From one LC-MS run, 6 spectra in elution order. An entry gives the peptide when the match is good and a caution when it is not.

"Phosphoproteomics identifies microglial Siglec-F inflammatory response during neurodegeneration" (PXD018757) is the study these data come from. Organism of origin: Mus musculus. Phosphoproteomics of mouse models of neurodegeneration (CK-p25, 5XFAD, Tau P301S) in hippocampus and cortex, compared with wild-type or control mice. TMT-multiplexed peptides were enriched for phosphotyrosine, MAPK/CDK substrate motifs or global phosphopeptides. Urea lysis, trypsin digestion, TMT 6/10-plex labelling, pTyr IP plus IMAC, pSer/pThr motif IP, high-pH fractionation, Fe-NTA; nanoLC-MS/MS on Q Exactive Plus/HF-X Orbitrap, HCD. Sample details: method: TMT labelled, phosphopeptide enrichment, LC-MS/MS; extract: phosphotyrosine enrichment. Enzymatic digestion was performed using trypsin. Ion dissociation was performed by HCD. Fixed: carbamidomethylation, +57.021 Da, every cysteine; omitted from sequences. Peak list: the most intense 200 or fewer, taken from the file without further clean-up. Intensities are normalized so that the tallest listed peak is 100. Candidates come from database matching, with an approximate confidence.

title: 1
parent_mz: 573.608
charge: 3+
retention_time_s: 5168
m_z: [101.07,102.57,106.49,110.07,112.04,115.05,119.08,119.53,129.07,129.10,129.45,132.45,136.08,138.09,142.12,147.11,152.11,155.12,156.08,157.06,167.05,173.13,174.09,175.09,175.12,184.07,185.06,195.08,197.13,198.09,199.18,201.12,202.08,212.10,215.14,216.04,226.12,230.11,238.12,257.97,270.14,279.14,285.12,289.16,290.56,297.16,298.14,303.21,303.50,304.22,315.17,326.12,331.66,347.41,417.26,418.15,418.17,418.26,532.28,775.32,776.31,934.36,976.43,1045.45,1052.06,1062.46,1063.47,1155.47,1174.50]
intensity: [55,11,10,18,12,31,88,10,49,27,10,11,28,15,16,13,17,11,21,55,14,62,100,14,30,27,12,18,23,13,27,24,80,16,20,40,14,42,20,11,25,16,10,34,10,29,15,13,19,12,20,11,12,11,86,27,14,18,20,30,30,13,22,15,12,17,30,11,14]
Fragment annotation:
* 147.11 = y1
* 303.21 = y2
* 417.26 = y3
* 532.28 = y4
* 775.32 = y5
* 1062.46 = y8
* 202.08 = b2
* 315.17 = b3
* 129.10 = y1-H2O
* 184.07 = b2-H2O
* 185.06 = b2-NH3
* 297.16 = b3-H2O
* 298.14 = b3-NH3
* 174.09 = a2
* 101.07 = immonium Q
* 136.08 = immonium Y
* 216.04 = immonium Y(ph)
* 175.09 = a2 iso1
* 418.26 = y3 iso1
* 776.31 = y5 iso1
Suggested sequence: NSILTQSSIY(+79.97)DNRK
ID confidence: 98%
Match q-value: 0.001; Residues whose order the peaks leave open: N1-S2, L4-Q6, S7-I9

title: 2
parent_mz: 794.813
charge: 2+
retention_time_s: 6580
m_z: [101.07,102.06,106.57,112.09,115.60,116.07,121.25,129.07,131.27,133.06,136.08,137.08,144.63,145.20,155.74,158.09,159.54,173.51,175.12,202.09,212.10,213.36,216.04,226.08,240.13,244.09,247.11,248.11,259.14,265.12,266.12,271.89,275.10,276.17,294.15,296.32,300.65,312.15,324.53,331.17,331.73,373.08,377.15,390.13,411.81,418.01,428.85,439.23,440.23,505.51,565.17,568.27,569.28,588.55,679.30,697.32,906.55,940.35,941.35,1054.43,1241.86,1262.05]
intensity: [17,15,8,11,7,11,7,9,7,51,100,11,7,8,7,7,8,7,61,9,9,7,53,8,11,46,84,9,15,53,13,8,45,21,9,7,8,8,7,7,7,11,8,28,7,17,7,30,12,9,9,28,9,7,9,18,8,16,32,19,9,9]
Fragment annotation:
* 175.12 = y1
* 276.17 = y2
* 439.23 = y3
* 568.27 = y4
* 697.32 = y5
* 940.35 = y6
* 158.09 = y1-NH3
* 259.14 = y2-NH3
* 679.30 = y5-H2O
* 275.10 = b2-H2O
* 390.13 = b3-H2O
* 102.06 = a1
* 265.12 = a2
* 244.09 = internal-DQ
* 373.08 = internal-Y(+79.97)E
* 101.07 = immonium Q
* 112.09 = immonium R-NH3
* 136.08 = immonium Y
* 216.04 = immonium Y(ph)
* 137.08 = immonium Y iso1
* 266.12 = a2 iso1
* 440.23 = y3 iso1
* 569.28 = y4 iso1
Suggested sequence: EYDQLY(+79.97)EEYTR
ID confidence: 99%
Residues whose order the peaks leave open: E1-L5

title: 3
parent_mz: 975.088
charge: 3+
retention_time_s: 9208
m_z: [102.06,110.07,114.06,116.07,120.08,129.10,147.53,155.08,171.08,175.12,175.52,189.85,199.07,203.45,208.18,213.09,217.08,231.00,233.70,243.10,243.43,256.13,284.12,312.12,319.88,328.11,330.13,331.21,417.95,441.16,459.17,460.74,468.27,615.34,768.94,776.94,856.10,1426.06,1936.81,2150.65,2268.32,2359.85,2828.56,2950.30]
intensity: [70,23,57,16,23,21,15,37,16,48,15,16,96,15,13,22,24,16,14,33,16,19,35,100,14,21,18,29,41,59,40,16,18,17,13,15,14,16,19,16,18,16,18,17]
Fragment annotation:
* 175.12 = y1
* 331.21 = y3
* 468.27 = y4
* 615.34 = y5
* 114.06 = b1
* 243.10 = b2
* 330.13 = b3
* 459.17 = b4
* 312.12 = b3-H2O
* 441.16 = b4-H2O
* 256.13 = internal-TPG
* 284.12 = internal-PGE
* 102.06 = immonium E
* 110.07 = immonium H
* 120.08 = immonium F
Suggested sequence: (+42.01)-AESEAETPGTPGEFESKY(+79.97)FEFHGVR
ID confidence: 75%
Close rivals: (+42.01)-AESEAETPGTPGEFES(+79.97)KYFEFHGVR (prob. 10%)

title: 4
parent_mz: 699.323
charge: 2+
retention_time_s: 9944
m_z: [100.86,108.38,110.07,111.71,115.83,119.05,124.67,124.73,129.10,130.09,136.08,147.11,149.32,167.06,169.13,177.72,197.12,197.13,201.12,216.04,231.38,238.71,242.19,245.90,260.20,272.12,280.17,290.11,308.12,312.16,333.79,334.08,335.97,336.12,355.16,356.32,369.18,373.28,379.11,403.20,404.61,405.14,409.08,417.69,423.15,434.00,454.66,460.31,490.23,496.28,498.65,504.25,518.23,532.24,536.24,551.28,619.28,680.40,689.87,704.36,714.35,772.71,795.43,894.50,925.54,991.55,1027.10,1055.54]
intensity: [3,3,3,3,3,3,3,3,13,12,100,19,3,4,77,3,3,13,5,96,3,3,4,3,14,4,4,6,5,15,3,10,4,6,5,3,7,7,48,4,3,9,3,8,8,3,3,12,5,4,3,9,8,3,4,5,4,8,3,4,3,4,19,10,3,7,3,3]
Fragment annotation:
* 147.11 = y1
* 260.20 = y2
* 373.28 = y3
* 460.31 = y4
* 680.40 = y6
* 795.43 = y7
* 894.50 = y8
* 991.55 = y9
* 496.28 = y9++
* 129.10 = y1-H2O
* 130.09 = y1-NH3
* 242.19 = y2-H2O
* 379.11 = a2
* 272.12 = internal-VDG
* 290.11 = internal-GYS-H2O
* 308.12 = internal-GYS
* 312.16 = internal-PVD
* 336.12 = internal-DGY
* 369.18 = internal-PVDG
* 423.15 = internal-DGYS
* 532.24 = internal-PVDGY
* 619.28 = internal-PVDGYS
* 136.08 = immonium Y
* 216.04 = immonium Y(ph)
Suggested sequence: YY(+79.97)PVDGYSLLK
ID confidence: 90%
Close rivals: Y(+79.97)YPVDGYSLLK (prob. 10%)
Residues whose order the peaks leave open: Y1-Y2, G6-Y7

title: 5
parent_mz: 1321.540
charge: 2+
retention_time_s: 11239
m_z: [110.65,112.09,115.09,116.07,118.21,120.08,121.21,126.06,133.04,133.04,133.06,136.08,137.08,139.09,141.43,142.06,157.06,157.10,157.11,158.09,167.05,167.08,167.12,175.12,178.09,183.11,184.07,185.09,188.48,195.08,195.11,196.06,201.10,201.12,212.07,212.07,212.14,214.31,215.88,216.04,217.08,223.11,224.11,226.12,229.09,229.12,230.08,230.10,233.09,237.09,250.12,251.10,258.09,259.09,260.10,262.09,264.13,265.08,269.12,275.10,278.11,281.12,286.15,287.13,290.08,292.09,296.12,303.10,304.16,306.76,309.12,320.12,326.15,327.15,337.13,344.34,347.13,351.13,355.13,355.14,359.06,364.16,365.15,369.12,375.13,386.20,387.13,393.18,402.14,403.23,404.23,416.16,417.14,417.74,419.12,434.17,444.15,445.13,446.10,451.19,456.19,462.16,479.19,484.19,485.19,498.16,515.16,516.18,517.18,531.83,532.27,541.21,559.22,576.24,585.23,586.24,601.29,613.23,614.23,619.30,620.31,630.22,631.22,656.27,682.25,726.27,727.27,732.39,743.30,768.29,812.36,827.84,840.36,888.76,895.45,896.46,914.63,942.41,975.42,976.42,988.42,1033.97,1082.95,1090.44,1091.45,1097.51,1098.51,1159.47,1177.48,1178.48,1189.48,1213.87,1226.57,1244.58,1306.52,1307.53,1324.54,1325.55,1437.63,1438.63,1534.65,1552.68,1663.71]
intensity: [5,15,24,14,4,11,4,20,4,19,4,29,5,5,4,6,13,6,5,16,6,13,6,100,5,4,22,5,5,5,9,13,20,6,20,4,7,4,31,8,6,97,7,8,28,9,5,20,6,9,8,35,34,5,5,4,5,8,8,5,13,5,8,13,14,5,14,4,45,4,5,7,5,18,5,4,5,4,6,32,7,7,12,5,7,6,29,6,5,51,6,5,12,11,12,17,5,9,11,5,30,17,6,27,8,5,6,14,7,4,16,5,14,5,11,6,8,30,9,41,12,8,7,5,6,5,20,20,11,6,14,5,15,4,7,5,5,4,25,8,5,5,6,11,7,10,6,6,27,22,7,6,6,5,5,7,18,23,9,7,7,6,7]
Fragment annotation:
* 175.12 = y1
* 304.16 = y2
* 403.23 = y3
* 532.27 = y4
* 619.30 = y5
* 732.39 = y6
* 975.42 = y7
* 1090.44 = y8
* 1177.48 = y9
* 1324.54 = y10
* 1437.63 = y11
* 251.10 = b2
* 365.15 = b3
* 479.19 = b4
* 576.24 = b5
* 157.11 = y1-H2O
* 158.09 = y1-NH3
* 286.15 = y2-H2O
* 287.13 = y2-NH3
* 386.20 = y3-NH3
* 601.29 = y5-H2O
* 1159.47 = y9-H2O
* 1306.52 = y10-H2O
* 233.09 = b2-H2O
* 347.13 = b3-H2O
* 462.16 = b4-NH3
* 559.22 = b5-NH3
* 656.27 = b6-NH3
* 223.11 = a2
* 451.19 = a4
* 167.12 = internal-PP-CO
* 183.11 = internal-IS-H2O
* 195.11 = internal-PP
* 201.10 = internal-NN-CO
* 201.12 = internal-IS
* 217.08 = internal-SE
* 229.09 = internal-NN
* 229.12 = internal-EV
* 230.10 = internal-PC-CO
* 250.12 = internal-YN-CO
* 258.09 = internal-PC
* 259.09 = internal-EE
* 262.09 = internal-CE-CO
* 278.11 = internal-YN
* 290.08 = internal-CE
* 326.15 = internal-NNP
* 355.14 = internal-PPC
* 359.06 = internal-DY(+79.97)
* 369.12 = internal-PCE-H2O
* 387.13 = internal-PCE
* 419.12 = internal-CEE
* 444.15 = internal-Y(+79.97)IS
* 446.10 = internal-SDY(+79.97)
* 484.19 = internal-PPCE
* 516.18 = internal-PCEE
* 613.23 = internal-PPCEE
* 630.22 = internal-PCEEN
* 727.27 = internal-PPCEEN
* 743.30 = internal-PCEENL
* 112.09 = immonium R-NH3
* 120.08 = immonium F
* 133.04 = immonium C(cam)
* 136.08 = immonium Y
* 216.04 = immonium Y(ph)
* 137.08 = immonium Y iso1
* 224.11 = a2 iso1
* 404.23 = y3 iso1
* 485.19 = internal-PPCE iso1
* 517.18 = internal-PCEE iso1
* 614.23 = internal-PPCEE iso1
* 620.31 = y5 iso1
* 976.42 = y7 iso1
* 1091.45 = y8 iso1
* 1178.48 = y9 iso1
* 1307.53 = y10-H2O iso1
* 1325.55 = y10 iso1
* 1438.63 = y11 iso1
Suggested sequence: SYNNPPCEENLFSDY(+79.97)ISEVER
ID confidence: 98%
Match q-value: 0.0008; Residues whose order the peaks leave open: S1-Y2, P6-N10

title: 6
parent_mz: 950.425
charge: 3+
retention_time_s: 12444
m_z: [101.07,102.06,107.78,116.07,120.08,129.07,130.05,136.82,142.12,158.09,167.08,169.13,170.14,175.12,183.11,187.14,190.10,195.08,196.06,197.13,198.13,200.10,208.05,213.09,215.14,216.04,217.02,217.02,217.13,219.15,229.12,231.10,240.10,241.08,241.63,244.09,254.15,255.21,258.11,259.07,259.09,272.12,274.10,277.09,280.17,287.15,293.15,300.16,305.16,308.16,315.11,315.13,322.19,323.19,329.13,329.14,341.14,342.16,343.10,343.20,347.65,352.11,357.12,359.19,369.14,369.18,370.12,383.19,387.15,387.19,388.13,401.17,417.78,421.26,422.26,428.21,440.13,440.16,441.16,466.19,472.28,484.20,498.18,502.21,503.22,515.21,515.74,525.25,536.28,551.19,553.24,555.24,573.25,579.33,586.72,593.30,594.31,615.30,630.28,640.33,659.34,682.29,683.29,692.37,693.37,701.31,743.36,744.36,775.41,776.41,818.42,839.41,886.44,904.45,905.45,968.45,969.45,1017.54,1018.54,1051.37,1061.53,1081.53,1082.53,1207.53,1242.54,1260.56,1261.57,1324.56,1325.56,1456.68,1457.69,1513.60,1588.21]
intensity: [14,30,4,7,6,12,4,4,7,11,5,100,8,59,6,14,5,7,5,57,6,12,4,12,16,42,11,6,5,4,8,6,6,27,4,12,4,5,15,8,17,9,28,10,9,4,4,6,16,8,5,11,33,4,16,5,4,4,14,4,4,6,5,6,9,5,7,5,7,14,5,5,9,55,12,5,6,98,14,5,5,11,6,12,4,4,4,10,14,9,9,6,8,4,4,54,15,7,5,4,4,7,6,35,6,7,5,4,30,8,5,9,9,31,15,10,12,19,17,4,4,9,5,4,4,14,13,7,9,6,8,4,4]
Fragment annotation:
* 175.12 = y1
* 322.19 = y2
* 421.26 = y3
* 536.28 = y4
* 593.30 = y5
* 692.37 = y6
* 839.41 = y7
* 968.45 = y8
* 1081.53 = y9
* 1324.56 = y10
* 215.14 = b2
* 387.19 = b4
* 615.30 = b6
* 743.36 = b8
* 158.09 = y1-NH3
* 305.16 = y2-NH3
* 775.41 = y7-CH4SO
* 904.45 = y8-CH4SO
* 1017.54 = y9-CH4SO
* 1260.56 = y10-CH4SO
* 1456.68 = y12-CH4SO
* 197.13 = b2-H2O
* 254.15 = b3-H2O
* 369.18 = b4-H2O
* 187.14 = a2
* 359.19 = a4
* 200.10 = internal-AGA
* 244.09 = internal-DAG
* 272.12 = internal-VGD
* 274.10 = internal-TGD
* 300.16 = internal-LDA
* 315.13 = internal-DAGA
* 329.14 = internal-AQE
* 369.14 = internal-QEE-H2O
* 370.12 = internal-EEE-H2O
* 387.15 = internal-QEE
* 388.13 = internal-EEE
* 401.17 = internal-GDLD
* 440.16 = internal-PVY(+79.97)
* 553.24 = internal-PVY(+79.97)I
* 682.29 = internal-PVY(+79.97)IE
* 101.07 = immonium Q
* 102.06 = immonium E
* 120.08 = immonium F
* 216.04 = immonium Y(ph)
* 198.13 = b2-H2O iso1
* 323.19 = y2 iso1
* 422.26 = y3 iso1
* 441.16 = internal-PVY(+79.97) iso1
* 594.31 = y5 iso1
* 683.29 = internal-PVY(+79.97)IE iso1
* 693.37 = y6 iso1
* 744.36 = b8 iso1
* 776.41 = y7-CH4SO iso1
* 905.45 = y8-CH4SO iso1
* 969.45 = y8 iso1
* 1018.54 = y9-CH4SO iso1
* 1082.53 = y9 iso1
* 1261.57 = y10-CH4SO iso1
* 1325.56 = y10 iso1
* 1457.69 = y12-CH4SO iso1
Suggested sequence: ITGDLDAGAQEEEPVY(+79.97)IEM(+15.99)VGDVFR
ID confidence: 98%
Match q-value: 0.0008; Residues whose order the peaks leave open: I1-T2, G3-D4, L5-D6, A7-G8, A9-V15